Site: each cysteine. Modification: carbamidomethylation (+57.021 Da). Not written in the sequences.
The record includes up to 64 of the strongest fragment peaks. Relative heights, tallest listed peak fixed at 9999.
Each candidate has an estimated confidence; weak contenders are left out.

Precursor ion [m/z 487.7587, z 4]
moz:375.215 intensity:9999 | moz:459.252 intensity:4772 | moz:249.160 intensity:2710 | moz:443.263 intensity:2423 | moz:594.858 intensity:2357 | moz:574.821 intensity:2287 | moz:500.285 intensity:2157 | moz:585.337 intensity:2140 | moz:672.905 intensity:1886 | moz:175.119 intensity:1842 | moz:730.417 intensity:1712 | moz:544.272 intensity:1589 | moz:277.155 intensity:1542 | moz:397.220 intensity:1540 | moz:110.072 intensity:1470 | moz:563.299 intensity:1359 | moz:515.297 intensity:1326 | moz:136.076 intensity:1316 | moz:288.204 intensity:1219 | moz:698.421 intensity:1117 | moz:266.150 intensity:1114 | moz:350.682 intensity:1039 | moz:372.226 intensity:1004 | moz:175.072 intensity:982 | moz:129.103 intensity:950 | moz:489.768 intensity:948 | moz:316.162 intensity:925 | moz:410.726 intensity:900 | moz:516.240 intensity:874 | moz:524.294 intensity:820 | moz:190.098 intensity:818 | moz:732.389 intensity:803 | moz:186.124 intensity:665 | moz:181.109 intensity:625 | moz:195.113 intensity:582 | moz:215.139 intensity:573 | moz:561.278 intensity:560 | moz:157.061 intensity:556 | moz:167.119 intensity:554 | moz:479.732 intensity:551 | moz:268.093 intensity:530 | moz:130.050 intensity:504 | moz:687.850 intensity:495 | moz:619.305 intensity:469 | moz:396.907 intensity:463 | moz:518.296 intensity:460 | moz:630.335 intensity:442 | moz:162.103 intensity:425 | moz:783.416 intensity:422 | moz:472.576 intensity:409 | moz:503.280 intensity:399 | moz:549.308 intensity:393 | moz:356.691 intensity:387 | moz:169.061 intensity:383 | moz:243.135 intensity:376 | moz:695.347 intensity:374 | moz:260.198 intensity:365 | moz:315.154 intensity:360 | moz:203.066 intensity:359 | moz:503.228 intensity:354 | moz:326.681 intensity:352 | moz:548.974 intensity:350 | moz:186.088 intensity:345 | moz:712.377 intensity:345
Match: DSTGQDGVSEKRLTSLVR
How sure: 90%
Molecular formula: C79H138N26O31
Monoisotopic mass: 1947.0021 Da
Error: +1.8 ppm
Explained intensity: 14%
From protein: N-chimaerin (CHN1, P15882)
Position in protein: 172-189
Taxon: Homo sapiens
Precursor neutral mass: 1947.006 Da
Residues whose order the peaks leave open: D1-S2, G4-Q5, G7-V8, S9-V17
Marked peaks: a2 175.072; y1 175.119; b2 203.066; y10³⁺ 396.907; y15³⁺ 548.974; y15³⁺ M+1 549.308; y10²⁺ 594.858; y12²⁺ 672.905; y13²⁺ 730.417

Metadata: Sample species: Homo sapiens. The peptides come from proteins digested with trypsin. Dissociation method: HCD.